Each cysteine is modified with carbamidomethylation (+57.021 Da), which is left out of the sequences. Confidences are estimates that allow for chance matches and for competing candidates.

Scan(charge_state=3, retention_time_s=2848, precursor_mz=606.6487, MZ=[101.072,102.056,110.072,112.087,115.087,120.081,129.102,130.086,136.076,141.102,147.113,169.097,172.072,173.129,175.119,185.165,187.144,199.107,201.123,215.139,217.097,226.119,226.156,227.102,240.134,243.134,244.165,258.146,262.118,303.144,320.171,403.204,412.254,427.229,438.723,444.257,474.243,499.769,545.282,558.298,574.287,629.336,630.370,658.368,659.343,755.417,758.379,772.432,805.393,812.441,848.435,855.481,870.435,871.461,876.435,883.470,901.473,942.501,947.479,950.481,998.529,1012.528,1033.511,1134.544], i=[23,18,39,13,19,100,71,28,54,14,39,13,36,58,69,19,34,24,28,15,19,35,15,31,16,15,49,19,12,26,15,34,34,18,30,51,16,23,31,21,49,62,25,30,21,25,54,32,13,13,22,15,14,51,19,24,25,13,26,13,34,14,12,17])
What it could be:
- YRPQIM(ox)AALEANPTAR (99%)
Elemental formula: C78H128N24O24S
Mass error: -0.6 ppm
Cleavages seen: 11 of 15
Protein: Plexin-D1 (PLXND1, Q9Y4D7)
Protein positions: 1884-1899
Residues whose order the peaks leave open: Y1-R2, P3-Q4, P13-A15
Explained peaks: y1 = 175.119 | y6 = 629.336 | imm(Y) = 136.076 | y7 = 758.379 | y8 = 871.461 | y4 = 444.257 | b6++ = 403.204 | b4 = 545.282 | b5 = 658.368 | b7++ = 438.723 | b8 = 947.479 | b2-NH3 = 303.144 | a5 = 630.370 | imm(Q) = 101.072 | y5 = 558.298 | b7 = 876.435 | imm(E) = 102.056 | y4-NH3 = 427.229 | b8++ = 474.243 | b2 = 320.171 | b7-CH4SO = 812.441 | y9 = 942.501 | imm(R-NH3) = 112.087 | b6 = 805.393

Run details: The biological material was derived from Homo sapiens. Systematic proteome study of the inflammatory response of primary human endothelial cells and fibroblasts stimulated with interleukin 1-beta, with cells fractionated into secreted, cytoplasmic and nuclear proteins. This dataset holds the cytoplasmic fraction of stimulated umbilical vein endothelial cells only; unstimulated controls are in a separate dataset. Sample conditions: strain: HUVEC (primary human umbilical vein endothelial cells); material: endothelial cells; treatment: interleukin 1-beta; extract: cytoplasmic fraction; method: Q Exactive, data-dependent acquisition, label-free. Enzymatic digestion was performed using trypsin. How were the ions fragmented? By HCD.